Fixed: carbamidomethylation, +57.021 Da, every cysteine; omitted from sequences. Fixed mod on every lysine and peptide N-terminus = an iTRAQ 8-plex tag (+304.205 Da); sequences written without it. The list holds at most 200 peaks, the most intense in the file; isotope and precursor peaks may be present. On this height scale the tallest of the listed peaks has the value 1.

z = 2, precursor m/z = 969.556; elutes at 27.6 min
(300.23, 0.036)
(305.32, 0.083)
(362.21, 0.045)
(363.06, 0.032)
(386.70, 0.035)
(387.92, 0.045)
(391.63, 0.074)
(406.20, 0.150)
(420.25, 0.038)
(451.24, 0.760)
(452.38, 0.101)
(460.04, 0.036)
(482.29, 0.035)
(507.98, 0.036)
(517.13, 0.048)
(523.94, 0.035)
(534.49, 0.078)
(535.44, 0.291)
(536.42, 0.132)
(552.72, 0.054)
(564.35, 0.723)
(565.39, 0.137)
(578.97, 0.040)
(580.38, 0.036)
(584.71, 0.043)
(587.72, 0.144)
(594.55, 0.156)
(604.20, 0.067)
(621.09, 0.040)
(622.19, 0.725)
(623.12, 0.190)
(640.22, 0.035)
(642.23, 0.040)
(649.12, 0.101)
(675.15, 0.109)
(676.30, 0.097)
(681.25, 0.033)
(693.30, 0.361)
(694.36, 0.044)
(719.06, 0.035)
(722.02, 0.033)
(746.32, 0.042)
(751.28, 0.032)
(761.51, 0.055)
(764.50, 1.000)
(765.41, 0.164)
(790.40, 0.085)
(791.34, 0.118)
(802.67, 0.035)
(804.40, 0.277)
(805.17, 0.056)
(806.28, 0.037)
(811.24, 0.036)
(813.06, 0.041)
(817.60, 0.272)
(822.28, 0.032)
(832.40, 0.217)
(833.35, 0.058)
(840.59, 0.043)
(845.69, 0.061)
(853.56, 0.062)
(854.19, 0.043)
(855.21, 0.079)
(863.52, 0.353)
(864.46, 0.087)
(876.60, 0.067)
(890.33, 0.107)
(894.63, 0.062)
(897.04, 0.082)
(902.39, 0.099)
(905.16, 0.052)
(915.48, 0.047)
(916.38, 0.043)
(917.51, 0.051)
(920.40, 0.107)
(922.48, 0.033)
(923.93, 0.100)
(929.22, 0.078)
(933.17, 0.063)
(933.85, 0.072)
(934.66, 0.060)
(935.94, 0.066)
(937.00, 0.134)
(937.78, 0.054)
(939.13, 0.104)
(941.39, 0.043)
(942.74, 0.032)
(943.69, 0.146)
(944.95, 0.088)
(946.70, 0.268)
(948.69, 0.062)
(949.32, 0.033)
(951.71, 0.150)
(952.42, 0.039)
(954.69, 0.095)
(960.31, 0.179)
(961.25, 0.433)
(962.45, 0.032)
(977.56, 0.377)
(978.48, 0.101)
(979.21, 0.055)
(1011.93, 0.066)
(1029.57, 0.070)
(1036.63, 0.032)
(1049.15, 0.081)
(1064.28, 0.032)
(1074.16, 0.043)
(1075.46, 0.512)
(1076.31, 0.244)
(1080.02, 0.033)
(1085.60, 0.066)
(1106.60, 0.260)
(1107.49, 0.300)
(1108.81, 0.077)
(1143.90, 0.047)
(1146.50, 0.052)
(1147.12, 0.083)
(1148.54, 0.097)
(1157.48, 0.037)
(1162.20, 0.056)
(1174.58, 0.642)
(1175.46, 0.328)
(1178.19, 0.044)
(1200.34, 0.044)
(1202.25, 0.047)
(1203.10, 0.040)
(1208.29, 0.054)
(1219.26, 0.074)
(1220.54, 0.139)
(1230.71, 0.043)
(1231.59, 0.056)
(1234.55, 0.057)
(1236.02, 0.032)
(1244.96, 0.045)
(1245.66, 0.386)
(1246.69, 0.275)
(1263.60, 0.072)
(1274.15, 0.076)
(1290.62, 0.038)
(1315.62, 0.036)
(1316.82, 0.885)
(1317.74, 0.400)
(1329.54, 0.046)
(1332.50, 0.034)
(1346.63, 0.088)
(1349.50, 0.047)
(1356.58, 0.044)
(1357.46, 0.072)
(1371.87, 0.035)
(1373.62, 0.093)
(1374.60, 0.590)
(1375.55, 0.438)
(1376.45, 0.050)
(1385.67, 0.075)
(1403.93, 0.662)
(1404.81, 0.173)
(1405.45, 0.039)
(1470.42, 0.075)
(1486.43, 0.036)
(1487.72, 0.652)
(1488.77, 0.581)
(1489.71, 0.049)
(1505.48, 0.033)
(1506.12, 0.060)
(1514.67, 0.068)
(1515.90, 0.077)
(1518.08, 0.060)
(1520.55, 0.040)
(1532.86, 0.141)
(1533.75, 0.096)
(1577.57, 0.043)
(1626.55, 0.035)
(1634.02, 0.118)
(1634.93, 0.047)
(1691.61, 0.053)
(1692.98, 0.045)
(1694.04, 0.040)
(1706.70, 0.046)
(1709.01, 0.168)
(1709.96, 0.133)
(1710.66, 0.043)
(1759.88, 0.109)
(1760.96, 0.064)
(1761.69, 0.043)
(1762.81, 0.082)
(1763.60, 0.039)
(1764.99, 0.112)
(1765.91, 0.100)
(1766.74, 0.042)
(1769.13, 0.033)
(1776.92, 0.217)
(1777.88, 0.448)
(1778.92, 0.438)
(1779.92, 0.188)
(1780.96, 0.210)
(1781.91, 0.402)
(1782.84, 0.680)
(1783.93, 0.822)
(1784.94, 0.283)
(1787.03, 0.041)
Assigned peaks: y1 +K 451.24, y2 +L 564.35, y3 +E 693.30, y4 +A 764.50, y5 +V 863.52, y6 +N 977.56, y7 +E 1106.60, y9 +PL 1316.82, y10 +S 1403.93, y11 +E 1532.86, b1 +T 406.20, b2 +E 535.44, b3 +S 622.19, b5 +PL 832.40, b7 +EN 1075.46, b8 +V 1174.58, b9 +A 1245.66, b10 +E 1374.60, b11 +L 1487.72, b3-18 604.20, b8-17 1157.48, b10-18 1356.58, a5 804.40, y1+i 452.38, b2+i 536.42, y2+i 565.39, b3+i 623.12, y3+i 694.36, y4+i 765.41, b5+i 833.35, y5+i 864.46, y6+i 978.48, b7+i 1076.31, b8+i 1175.46, b9+i 1246.69, y9+i 1317.74, b10+i 1375.55, y10+i 1404.81, b11+i 1488.77, y11+i 1533.75
Peptide: TESPLENVAELK, probability 0.99
Mods: only the fixed ones
Calculated monoisotopic mass: 1937.0931 Da
Intensity explained: 49%
Cleavages seen: 10 of 11
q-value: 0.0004
From protein: RNA polymerase II degradation factor 1 (DEF1, P35732)
Protein's organism: Saccharomyces cerevisiae

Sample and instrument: Sample origin: Saccharomyces cerevisiae. Enzyme used for proteolysis: trypsin. These are CID spectra. Fragment masses are of low resolution, good to about 0.5 m/z.